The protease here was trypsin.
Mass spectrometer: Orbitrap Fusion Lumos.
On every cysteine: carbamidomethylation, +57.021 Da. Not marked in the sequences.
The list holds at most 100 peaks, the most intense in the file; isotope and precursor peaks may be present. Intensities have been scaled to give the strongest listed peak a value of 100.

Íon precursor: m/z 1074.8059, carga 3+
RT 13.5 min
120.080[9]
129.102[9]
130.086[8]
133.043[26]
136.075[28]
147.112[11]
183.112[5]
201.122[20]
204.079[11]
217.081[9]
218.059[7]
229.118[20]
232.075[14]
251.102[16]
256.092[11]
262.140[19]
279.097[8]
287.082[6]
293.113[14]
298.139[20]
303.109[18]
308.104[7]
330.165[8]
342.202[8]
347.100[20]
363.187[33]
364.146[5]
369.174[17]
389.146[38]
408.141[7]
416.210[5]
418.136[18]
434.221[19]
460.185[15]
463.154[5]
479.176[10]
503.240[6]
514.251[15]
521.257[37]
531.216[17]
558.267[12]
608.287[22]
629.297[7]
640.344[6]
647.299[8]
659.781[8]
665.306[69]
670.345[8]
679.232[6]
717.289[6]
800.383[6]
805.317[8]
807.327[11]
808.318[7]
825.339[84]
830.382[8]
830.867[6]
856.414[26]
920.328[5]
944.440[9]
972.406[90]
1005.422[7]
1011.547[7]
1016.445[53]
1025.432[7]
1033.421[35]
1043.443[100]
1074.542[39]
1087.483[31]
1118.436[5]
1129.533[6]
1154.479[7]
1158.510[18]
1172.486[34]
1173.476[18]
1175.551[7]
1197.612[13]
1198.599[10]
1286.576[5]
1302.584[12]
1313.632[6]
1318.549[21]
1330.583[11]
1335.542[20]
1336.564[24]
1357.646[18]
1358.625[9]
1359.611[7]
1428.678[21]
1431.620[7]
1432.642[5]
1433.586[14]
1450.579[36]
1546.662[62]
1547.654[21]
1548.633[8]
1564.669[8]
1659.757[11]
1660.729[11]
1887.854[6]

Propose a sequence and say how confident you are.
LDCAACGERPTVTDLLDYEAFCGSSATDK [confident]

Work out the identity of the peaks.
120.080 (imm F), 129.102 (y1-H2O), 130.086 (y1-NH3), 133.043 (imm C(cam)), 136.075 (imm Y), 147.112 (y1), 201.122 (a2), 204.079 (CA-CO internal), 217.081 (TD internal), 218.059 (CG internal), 229.118 (b2), 232.075 (CA internal), 251.102 (DY-CO internal), 262.140 (y2), 279.097 (DY internal), 293.113 (YE internal), 303.109 (CAA internal), 308.104 (FC internal), 330.165 (TDL internal), 342.202 (DLL internal), 347.100 (DCA internal), 363.187 (y3), 389.146 (b3), 408.141 (DYE internal), 416.210 (y4-H2O), 418.136 (DCAA internal), 434.221 (y4), 460.185 (b4), 479.176 (DYEA internal), 503.240 (y5-H2O), 514.251 (PTVTD internal), 521.257 (y5), 531.216 (b5), 608.287 (y6), 647.299 (y7-H2O), 665.306 (y7), 717.289 (y13-NH3^2+), 807.327 (y8-H2O), 808.318 (y8-NH3), 825.339 (y8), 830.382 (b15^2+), 944.440 (b17^2+), 972.406 (y9), 1005.422 (a9), 1025.432 (y10-H2O), 1033.421 (b9), 1043.443 (y10), 1154.479 (y11-H2O), 1172.486 (y11), 1302.584 (a12), 1330.583 (b12), 1335.542 (y12), 1431.620 (b13), 1450.579 (y13), 1546.662 (b14), 1547.654 (b14 isotope), 1659.757 (b15), 1887.854 (b17)

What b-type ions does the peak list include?
b2, b3, b4, b5, b9, b12, b13, b14, b15 and b17.